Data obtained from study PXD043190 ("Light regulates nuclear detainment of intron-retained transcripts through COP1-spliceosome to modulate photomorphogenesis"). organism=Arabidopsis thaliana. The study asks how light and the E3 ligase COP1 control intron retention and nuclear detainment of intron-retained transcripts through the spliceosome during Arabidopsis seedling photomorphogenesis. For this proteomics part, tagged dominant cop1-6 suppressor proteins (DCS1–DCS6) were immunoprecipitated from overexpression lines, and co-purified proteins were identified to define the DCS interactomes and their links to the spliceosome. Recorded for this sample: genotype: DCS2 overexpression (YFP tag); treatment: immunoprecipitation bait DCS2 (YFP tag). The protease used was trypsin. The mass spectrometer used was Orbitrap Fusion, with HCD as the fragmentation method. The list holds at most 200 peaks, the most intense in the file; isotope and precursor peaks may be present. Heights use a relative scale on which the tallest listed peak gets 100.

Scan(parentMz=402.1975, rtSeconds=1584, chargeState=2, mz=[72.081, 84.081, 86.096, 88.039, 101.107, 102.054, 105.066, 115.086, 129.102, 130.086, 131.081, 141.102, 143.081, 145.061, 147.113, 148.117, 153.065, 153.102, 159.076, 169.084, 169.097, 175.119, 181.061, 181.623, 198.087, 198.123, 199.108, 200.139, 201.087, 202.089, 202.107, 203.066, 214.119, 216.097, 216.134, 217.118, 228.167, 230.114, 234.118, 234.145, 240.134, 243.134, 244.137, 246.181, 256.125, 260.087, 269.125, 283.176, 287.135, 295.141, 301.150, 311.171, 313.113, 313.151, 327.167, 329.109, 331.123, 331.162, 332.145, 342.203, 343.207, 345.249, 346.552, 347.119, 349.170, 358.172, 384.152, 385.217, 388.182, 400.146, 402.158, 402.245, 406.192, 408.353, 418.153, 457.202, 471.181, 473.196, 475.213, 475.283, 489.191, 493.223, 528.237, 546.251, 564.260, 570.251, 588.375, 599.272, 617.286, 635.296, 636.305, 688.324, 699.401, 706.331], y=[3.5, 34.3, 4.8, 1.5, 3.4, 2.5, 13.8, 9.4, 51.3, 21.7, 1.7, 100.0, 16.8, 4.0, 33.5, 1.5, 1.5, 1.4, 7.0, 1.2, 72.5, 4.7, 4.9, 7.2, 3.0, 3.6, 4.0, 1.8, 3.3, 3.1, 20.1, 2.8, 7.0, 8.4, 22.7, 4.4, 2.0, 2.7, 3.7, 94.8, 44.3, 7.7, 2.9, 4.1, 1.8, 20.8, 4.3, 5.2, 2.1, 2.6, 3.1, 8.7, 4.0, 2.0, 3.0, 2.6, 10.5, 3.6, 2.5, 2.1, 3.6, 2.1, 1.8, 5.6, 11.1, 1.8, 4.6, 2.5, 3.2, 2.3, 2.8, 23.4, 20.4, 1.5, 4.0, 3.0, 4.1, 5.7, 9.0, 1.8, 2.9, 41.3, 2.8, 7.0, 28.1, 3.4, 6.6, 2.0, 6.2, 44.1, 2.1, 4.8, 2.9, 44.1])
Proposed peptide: PAAASGDSK, 99%
Modified residues: none
Chemical formula: C32H54N10O14
Calculated monoisotopic mass: 802.3821 Da
Backbone bonds with an ion: 8 of 8
Termini: one end was not made by the enzyme
Fragment matches: imm. K-NH3 = 84.08, imm. D = 88.04, imm. K = 101.11, int(AA-CO) = 115.09, y1-H2O+ = 129.10, y1-NH3+ = 130.09, int(AS-CO) = 131.08, a2+ = 141.10, int(AA) = 143.08, int(SG) = 145.06, y1+ = 147.11, y1+ isotope = 148.12, int(AS) = 159.08, b2+ = 169.10, int(ASG-H2O) = 198.09, int(DS) = 203.07, int(AAA) = 214.12, int(ASG) = 216.10, y2-H2O+ = 216.13, y2-NH3+ = 217.12, int(AAS) = 230.11, y2+ = 234.15, b3+ = 240.13, int(SGD) = 260.09, a4+ = 283.18, int(AASG) = 287.14, int(AAAS) = 301.15, b4+ = 311.17, int(ASGD) = 331.12, y3-H2O+ = 331.16, y3-NH3+ = 332.15, int(SGDS) = 347.12, y3+ = 349.17, y4-H2O+ = 388.18, y4+ = 406.19, y5-H2O+ = 475.21, y5+ = 493.22, y6-H2O+ = 546.25, y6+ = 564.26, b7+ = 570.25, y7-H2O+ = 617.29, y7+ = 635.30, y8-H2O+ = 688.32, y8+ = 706.33